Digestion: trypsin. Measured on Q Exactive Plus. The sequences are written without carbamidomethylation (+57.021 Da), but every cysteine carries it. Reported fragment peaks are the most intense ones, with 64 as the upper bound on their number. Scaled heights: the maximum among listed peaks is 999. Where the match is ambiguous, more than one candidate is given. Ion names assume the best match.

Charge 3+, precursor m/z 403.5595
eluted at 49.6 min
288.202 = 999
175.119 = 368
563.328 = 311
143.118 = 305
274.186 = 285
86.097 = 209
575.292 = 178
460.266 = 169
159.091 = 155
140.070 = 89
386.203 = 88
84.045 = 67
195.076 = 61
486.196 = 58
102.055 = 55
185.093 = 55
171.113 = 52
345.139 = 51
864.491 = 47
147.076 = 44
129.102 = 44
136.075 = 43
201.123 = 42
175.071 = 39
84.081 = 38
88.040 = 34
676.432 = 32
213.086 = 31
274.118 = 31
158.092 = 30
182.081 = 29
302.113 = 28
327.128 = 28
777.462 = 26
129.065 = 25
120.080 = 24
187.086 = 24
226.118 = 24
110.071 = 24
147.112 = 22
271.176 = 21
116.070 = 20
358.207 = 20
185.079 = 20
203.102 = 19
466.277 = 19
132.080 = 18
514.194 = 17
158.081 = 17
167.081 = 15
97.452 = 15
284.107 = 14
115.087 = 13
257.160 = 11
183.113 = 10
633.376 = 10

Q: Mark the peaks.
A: y1 +R at 175.119 | y3 +YK at 466.277 | y4 +P at 563.328 | y6 +TI at 777.462 | y7 +S at 864.491 | b2 +GI at 171.113 | y1-NH3 at 158.092 | a2 at 143.118 | imm. K-NH3 at 84.081 | imm. L/I at 86.097 | imm. Y at 136.075

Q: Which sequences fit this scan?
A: GISSSTIPYKR [high]

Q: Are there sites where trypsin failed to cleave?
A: 1 left uncut: after K10.

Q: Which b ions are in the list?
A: b2.